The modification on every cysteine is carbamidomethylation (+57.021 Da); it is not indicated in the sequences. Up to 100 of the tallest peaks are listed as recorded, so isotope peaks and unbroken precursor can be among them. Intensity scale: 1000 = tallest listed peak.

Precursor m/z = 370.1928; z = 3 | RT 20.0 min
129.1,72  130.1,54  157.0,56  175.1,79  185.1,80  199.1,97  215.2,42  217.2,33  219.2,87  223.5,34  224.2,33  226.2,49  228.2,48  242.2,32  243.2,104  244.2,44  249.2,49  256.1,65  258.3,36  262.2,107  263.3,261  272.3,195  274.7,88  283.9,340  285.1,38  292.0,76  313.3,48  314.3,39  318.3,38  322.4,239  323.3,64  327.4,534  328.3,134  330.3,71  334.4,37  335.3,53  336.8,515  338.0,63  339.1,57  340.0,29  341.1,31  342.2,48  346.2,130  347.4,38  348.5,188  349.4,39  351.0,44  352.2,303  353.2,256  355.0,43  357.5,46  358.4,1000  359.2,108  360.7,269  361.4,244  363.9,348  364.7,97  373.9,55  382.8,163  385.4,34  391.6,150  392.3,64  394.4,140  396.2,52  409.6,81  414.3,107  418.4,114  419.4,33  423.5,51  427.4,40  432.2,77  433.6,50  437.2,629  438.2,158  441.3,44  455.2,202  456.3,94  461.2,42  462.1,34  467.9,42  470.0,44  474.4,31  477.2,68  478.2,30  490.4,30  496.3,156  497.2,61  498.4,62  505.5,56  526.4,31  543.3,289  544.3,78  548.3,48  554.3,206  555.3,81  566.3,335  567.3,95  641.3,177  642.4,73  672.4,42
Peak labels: 175.1 (y1) | 322.4 (y2) | 437.2 (y3) | 219.2 (y3^2) | 566.3 (y4) | 283.9 (y4^2) | 348.5 (y5^2) | 391.6 (y6^2) | 228.2 (b2) | 327.4 (b3) | 414.3 (b4) | 543.3 (b5) | 272.3 (b5^2) | 672.4 (b6) | 336.8 (b6^2) | 394.4 (b7^2) | 438.2 (y3 13C) | 544.3 (b5 13C) | 567.3 (y4 13C)
Peptide: KVVSEEDFR [99%]
PTMs: none
Elemental formula: C48H77N13O17
Monoisotopic mass: 1107.5560 Da
Error: +0.5 ppm
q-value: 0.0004

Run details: Recorded for this sample: run type: standard; material: synthetic tryptic peptide pool. Precursors were fragmented using CID; instrument: Orbitrap Fusion ETD. Low-resolution MS/MS; allow 0.5 m/z on fragment masses. Origin: chemical peptide synthesis.